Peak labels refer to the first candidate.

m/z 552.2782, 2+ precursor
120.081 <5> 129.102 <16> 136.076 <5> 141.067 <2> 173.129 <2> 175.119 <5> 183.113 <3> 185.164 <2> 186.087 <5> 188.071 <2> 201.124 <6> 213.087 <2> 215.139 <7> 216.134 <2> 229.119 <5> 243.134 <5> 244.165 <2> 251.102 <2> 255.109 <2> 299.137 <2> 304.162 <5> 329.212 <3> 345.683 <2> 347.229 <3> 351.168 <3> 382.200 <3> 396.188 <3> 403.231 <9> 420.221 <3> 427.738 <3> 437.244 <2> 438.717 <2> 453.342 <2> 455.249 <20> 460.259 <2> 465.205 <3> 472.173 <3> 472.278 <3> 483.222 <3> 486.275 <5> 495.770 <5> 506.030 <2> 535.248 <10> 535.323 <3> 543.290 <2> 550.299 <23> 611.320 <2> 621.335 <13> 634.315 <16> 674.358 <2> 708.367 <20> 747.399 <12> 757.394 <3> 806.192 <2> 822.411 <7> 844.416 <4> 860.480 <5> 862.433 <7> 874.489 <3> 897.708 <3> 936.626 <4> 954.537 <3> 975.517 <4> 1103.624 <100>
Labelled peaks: y1 +R at 175.119, y2 +E at 304.162, y3 +V at 403.231, y4 +F at 550.299, y5 +A at 621.335, y6 +S at 708.367, y7 +N at 822.411, b4 at 396.188, b5 +S at 483.222, y6-H2O++ at 345.683, y8-NH3++ at 438.717, b5-H2O at 465.205, a2 at 183.113, immonium F at 120.081
Assignment: [Gln->pyro-Glu]-QVANSAFVER [0.99]
Mods: cyclisation to pyroglutamate on the N-terminus | Formula: C48H74N14O16 | Observed mass: 1102.542 Da | Order taken from the database: Q1-A3

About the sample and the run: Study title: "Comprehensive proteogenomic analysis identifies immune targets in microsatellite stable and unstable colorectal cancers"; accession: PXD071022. Origin (species): Homo sapiens. Conditions of this sample: material: primary tumor tissue (colon); clinical group: colorectal adenocarcinoma; extract: HLA class I peptides (W6/32 immunoprecipitation). Protease: none. Spectra from Orbitrap Ascend.